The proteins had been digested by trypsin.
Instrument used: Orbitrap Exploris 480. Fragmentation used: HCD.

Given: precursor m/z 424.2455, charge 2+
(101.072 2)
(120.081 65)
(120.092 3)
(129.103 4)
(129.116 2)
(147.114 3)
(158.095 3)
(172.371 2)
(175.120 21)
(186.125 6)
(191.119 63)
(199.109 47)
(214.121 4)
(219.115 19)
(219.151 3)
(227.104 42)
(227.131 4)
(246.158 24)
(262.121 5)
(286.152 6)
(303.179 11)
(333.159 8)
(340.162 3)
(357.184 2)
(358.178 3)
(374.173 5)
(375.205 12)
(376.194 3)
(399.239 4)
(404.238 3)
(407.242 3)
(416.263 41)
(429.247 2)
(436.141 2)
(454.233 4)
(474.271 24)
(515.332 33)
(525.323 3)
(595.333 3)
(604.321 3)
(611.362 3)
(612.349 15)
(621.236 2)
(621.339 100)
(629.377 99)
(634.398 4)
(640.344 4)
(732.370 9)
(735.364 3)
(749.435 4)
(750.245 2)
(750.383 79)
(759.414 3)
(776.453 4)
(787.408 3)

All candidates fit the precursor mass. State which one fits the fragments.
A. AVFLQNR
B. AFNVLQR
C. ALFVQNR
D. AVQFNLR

B; AFNVLQR.

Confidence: confident, 99%
Identified fragments:
- imm(Q), 101.072
- imm(F), 120.081
- imm(R), 129.116
- y1-NH3, 158.095
- y1, 175.120
- int(NV-CO), 186.125
- a2, 191.119
- int(NV), 214.121
- b2, 219.115
- int(FN), 262.121
- y2-NH3, 286.152
- y2, 303.179
- b3, 333.159
- y3-NH3, 399.239
- y3, 416.263
- int(FNVL), 474.271
- y4, 515.332
- y5-NH3, 612.349
- y5, 629.377
- y6-NH3, 759.414
- y6, 776.453